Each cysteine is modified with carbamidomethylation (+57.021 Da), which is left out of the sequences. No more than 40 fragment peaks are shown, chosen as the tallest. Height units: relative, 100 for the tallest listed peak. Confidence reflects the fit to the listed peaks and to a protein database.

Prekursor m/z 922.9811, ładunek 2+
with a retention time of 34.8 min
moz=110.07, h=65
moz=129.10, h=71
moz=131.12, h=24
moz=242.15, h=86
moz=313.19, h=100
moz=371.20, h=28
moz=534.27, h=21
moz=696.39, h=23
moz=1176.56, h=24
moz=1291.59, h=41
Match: LQALKDGGGASLAEYHSK (strong, 90%)
Precursor mass error: +2.6 ppm
Explained intensity: 90%
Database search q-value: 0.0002
Source protein: Apolipoprotein A-I (APOA1, A0A9L0RR06)
Protein positions: 186-203
Neutral mass: 1843.948 Da
Residues the ladder does not order: L1-Q2, L4-K5, G7-E14, H16-K18
Assignments: 371.20 -> y_3; 534.27 -> y_4; 1176.56 -> y_12; 1291.59 -> y_13; 242.15 -> b_2; 313.19 -> b_3; 129.10 -> y_1-H2O; 110.07 -> H immonium

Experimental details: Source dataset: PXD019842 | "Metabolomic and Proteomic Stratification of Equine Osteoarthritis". The sample derives from Equus caballus. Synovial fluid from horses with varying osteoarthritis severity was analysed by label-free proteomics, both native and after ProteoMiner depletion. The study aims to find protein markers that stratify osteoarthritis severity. Experimental condition: material: synovial fluid; extract: ProteoMiner depleted. Enzymatic digestion was performed using trypsin. Instrument | Q Exactive.